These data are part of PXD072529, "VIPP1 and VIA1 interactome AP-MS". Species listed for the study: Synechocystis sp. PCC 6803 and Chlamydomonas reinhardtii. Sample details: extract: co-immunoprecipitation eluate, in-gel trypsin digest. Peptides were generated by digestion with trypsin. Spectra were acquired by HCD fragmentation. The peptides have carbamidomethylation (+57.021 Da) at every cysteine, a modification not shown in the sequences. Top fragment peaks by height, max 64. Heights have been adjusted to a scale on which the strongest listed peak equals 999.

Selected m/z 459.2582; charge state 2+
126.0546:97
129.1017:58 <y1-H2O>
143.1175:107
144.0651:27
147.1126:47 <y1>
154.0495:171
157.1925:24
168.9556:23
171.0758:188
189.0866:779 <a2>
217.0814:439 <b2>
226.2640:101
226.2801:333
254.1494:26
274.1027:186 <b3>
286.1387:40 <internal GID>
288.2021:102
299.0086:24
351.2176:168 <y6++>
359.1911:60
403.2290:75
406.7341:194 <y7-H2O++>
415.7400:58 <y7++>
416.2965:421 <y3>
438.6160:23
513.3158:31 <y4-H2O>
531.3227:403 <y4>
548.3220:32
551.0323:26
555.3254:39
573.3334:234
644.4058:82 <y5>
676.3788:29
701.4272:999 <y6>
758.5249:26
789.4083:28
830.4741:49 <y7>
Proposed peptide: SEGIDLRK (very high, 99%)
PTMs: none | Elemental formula: C38H68N12O14 | Calculated mass: 916.4978 Da | Mass error: +4.4 ppm | Share of listed intensity explained: 69% | Cleavages seen: 6 of 7 | Observed mass: 916.502 Da | Residues the ladder does not order: L6-R7